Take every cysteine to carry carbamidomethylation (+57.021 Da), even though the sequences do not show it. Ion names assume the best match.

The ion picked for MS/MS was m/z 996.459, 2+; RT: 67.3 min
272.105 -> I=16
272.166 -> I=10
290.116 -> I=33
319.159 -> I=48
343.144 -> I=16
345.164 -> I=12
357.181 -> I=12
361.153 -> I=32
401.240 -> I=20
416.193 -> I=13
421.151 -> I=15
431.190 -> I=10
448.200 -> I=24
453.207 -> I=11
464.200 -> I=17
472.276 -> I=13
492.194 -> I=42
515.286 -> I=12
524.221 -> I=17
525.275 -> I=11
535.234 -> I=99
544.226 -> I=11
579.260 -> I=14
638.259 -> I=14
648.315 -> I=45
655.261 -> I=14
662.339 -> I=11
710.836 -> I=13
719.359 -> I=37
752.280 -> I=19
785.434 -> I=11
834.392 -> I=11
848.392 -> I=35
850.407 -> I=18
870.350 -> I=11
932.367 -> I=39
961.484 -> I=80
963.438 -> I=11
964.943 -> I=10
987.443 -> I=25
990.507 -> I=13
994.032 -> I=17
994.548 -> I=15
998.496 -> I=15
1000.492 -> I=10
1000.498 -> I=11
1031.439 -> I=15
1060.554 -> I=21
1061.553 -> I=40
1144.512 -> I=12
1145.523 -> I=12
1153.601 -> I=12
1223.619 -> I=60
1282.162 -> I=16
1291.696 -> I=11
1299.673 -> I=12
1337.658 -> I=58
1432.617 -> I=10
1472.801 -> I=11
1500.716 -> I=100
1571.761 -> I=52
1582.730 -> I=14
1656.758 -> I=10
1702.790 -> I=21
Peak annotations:
y_3 +N(+0.98)GK 319.159
y_4 +E 448.200
y_5 +S 535.234
y_6 +L 648.315
y_7 +A 719.359
y_8 +E 848.392
y_9 +L 961.484
y_10 +V 1060.554
y_11 +Y 1223.619
y_12 +N 1337.658
y_13 +Y 1500.716
y_14 +A 1571.761
y_15 +M 1702.790
b_3 +MSA 290.116
b_4 +M 421.151
b_5 +A 492.194
b_6 +Y 655.261
b_8 +NY 932.367
b_9 +V 1031.439
b_10 +L 1144.512
b_3-H2O 272.105
b_7-NH3 752.280
b_15-NH3 1656.758
a_5 464.200
precursor-H2O++ 987.443
internal SAMA 361.153
b_10 iso1 1145.523
Leading candidate: MSAMAYNYVLEALSEN(+0.98)GK (prob. 0.95)
Elemental formula: C86H134N20O30S2 | Matched intensity: 66% | Bonds covered: 13 of 17 | Order not fixed by the main ion series: M1-A3, N16-K18

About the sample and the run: organism=Arabidopsis thaliana. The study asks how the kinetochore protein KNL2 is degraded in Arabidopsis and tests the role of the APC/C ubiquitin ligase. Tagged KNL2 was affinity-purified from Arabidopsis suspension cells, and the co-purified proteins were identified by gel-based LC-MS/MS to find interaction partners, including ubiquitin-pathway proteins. Conditions of this sample: extract: IgG bead affinity purification, in-gel tryptic digest. Digestion of the proteins employed trypsin. Instrument of acquisition: maXis.